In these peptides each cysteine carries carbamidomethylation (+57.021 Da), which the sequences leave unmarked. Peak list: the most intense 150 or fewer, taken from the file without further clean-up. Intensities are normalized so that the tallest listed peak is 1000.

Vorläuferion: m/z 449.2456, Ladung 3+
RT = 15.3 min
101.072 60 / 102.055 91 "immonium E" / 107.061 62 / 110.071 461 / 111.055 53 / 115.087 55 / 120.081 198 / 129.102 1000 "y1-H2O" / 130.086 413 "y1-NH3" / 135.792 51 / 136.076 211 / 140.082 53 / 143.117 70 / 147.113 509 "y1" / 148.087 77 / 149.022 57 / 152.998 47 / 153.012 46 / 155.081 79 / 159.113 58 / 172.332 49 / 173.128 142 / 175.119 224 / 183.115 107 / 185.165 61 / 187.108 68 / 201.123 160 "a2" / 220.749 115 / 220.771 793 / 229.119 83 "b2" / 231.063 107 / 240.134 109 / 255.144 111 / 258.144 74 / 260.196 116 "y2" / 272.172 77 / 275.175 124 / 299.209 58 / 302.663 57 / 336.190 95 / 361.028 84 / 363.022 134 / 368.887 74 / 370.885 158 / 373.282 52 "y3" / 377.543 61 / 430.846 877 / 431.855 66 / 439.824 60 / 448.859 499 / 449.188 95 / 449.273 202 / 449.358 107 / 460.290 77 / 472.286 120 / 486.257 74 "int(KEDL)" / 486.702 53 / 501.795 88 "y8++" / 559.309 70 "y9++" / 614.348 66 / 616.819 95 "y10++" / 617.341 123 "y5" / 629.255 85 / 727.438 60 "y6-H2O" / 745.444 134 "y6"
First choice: LDDEKKEDLLK [confident, 99%]
Modified residues: none
Molecular formula: C58H100N14O22
Precursor mass error: +1.0 ppm
Intensity explained: 31%
Organism: Plasmodium falciparum
Neutral mass: 1344.715 Da
Residues whose order the peaks leave open: E4-K5, E7-D8

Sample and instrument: Species: Plasmodium falciparum 3D7. The sample: material: asexual blood-stage parasites (saponin-isolated); genotype: PfCullin-2-cDDHA knock-in (HA-tagged); treatment: bait PfCullin-2-HA; extract: anti-HA immunoprecipitate. Proteins were subjected to digestion with trypsin. Note that the data were acquired on Q Exactive HF with HCD fragmentation.